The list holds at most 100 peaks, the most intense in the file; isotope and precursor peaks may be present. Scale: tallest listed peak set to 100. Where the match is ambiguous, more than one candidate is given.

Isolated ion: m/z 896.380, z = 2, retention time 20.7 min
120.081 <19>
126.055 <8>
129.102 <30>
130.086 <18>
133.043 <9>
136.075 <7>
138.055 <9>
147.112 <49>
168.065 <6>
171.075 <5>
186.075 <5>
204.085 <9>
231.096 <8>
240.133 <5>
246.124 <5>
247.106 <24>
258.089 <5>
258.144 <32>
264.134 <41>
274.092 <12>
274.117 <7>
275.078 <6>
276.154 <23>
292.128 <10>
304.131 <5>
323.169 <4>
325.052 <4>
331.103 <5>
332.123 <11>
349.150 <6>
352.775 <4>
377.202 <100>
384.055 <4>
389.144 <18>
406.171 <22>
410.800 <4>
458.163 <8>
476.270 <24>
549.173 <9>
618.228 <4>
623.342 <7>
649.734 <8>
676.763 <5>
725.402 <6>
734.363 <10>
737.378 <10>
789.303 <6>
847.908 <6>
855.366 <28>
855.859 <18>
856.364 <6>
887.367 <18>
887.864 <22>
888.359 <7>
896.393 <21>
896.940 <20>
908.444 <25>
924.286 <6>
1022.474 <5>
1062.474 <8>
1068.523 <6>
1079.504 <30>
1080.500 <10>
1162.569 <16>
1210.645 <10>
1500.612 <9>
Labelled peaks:
147.112,y1 +K
276.154,y2 +E
377.202,y3 +T
476.270,y4 +V
623.342,y5 +F
737.378,y6 +N
908.444,y8 +GN
1079.504,y10 +GN
1500.612,y14
292.128,b2 +QY
349.150,b3 +G
406.171,b4 +G
129.102,y1-H2O
130.086,y1-NH3
258.144,y2-H2O
1062.474,y10-NH3
274.117,b2-H2O
332.123,b3-NH3
389.144,b4-NH3
549.173,b5-NH3
924.286,b9-NH3
264.134,a2
887.367,precursor-H2O 2+
887.864,precursor-NH3 2+
231.096,int(TE)
275.078,int(GGC(cam))
120.081,immonium F
133.043,immonium C(cam)
136.075,immonium Y
888.359,precursor-NH3 2+ 13C
1080.500,y10 13C
Sequence: QYGGC(cam)M(ox)GNGNNFVTEK
Assignment confidence: 90%
Formula: C73H110N22O27S2
Theoretical neutral mass: 1790.7352 Da
Intensity explained: 66%
Bonds covered: 11 of 15
From protein: Protein AMBP (AMBP, P02760)
Protein's organism: Homo sapiens
Observed mass: 1790.745 Da

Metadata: Source species: Homo sapiens. Sample details: material: urine; clinical group: healthy; extract: protein fraction (ultrafiltration retentate, digested); fraction: fraction 3-5; method: LC-MS/MS, Q Exactive. Fragmentation | HCD.